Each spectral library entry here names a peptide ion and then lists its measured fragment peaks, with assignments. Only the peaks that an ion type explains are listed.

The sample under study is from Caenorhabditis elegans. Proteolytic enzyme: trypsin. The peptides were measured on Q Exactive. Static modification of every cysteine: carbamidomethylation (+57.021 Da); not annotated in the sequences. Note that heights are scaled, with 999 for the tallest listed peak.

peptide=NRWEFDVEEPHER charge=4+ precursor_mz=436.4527
120.081(999) <immonium F>
159.091(131) <immonium W>
175.119(300) <y1+>
229.118(201) <b3++>
254.124(151) <b2-NH3+>
259.092(45) <int EE>
263.102(169) <int FD>
269.640(299) <y4++>
304.162(108) <y2+>
325.156(146) <y5-H2O++>
344.146(103) <int DVE>
389.677(243) <y6-H2O++>
398.682(97) <y6++>
441.217(115) <y3+>
448.216(97) <y7++>
457.225(203) <b3+>
505.728(95) <y8++>
538.273(968) <y4+>
558.276(208) <a4+>
586.273(690) <b4+>
667.316(327) <y5+>
778.344(85) <y6-H2O+>
796.358(488) <y6+>
848.372(90) <b6+>
895.421(41) <y7+>
1010.450(28) <y8+>
Confidence: 99%